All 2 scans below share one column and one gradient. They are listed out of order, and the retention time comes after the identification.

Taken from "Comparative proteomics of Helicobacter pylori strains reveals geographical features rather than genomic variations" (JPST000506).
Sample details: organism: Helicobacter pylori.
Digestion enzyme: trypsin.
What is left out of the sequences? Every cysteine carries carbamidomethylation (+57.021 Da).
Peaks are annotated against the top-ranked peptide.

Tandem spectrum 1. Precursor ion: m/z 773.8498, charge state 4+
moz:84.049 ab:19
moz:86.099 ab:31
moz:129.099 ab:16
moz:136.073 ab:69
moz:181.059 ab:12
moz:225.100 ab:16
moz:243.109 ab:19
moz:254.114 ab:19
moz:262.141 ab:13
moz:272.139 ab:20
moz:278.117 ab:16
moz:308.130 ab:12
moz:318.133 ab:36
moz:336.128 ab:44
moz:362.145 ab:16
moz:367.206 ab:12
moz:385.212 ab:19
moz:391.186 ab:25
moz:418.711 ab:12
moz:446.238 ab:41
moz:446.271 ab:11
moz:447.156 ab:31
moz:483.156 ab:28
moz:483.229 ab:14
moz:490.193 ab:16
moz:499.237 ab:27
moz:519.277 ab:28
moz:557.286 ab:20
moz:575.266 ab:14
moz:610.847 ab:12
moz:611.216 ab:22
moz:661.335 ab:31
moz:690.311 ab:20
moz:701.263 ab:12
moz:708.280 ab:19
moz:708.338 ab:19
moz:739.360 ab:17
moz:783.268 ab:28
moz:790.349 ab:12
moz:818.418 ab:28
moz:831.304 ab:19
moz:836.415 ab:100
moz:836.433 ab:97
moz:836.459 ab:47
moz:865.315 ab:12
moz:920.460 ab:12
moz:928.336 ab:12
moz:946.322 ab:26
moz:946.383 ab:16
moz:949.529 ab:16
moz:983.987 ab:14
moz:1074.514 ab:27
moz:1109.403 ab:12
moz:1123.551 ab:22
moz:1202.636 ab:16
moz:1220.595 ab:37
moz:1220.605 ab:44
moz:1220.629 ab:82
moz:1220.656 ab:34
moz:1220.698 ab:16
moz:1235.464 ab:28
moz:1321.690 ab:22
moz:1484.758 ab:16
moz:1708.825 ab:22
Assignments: 262.141 y2 +DK | 391.186 y3 +E | 519.277 y4 +K | 739.360 y6 +GY | 836.415 y7 +P | 418.711 y7^2 | 1123.551 y10 +SSL | 1220.605 y11 +P | 661.335 y12^2 +T | 920.460 y16^2 | 483.156 b4 | 611.216 b5 +Q | 783.268 b7 +N(deam)G | 946.322 b8 +Y | 1109.403 b9 +Y | 818.418 y7-18 | 1708.825 y15-18 | 983.987 y18-17^2 | 308.130 a3 | 446.238 int. PGYK | 690.311 int. PGYKED | 86.099 L/I immonium
Proposed peptides: {"DGYM(ox)QN(deam)GYYGSLQNYTPSSLPGYKEDK": "fairly high"}
Recorded at 52.1 min

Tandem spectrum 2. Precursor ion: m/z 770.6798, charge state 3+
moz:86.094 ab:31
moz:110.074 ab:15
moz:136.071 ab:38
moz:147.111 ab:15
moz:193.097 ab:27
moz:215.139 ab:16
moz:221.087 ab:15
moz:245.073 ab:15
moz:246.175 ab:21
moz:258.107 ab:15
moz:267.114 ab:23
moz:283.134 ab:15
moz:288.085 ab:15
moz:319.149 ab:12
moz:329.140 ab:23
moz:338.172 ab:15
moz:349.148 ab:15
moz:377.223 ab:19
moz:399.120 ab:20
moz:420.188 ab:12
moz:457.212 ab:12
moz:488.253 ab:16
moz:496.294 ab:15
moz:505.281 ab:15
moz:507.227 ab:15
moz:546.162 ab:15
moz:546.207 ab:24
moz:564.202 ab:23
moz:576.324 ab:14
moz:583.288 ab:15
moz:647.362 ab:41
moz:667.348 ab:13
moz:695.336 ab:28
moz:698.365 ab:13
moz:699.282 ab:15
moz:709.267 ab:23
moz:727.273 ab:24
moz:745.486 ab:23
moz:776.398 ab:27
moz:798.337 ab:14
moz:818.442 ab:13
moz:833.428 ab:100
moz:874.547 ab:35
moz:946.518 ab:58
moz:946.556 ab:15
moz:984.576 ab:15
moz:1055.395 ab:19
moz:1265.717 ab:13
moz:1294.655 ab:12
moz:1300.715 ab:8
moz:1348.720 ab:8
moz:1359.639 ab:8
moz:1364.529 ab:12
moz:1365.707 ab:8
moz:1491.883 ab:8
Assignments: 147.111 y1 +K | 377.223 y3 +MV | 505.281 y4 +Q | 576.324 y5 +A | 647.362 y6 +A | 776.398 y7 +E | 833.428 y8 +G | 946.518 y9 +I | 1294.655 y12 +GYQ | 1365.707 y13 +A | 245.073 b2 +ED | 564.202 b5 +DGF | 727.273 b6 +Y | 1364.529 b12 | 488.253 y4-17 | 399.120 b4-18 | 709.267 b6-18 | 1055.395 b10-18 | 288.085 int. DDG | 86.094 L/I immonium
Proposed peptides: {"EDDGFYMSAGYQIGEAAQMVK": "high"}
Recorded at 63.5 min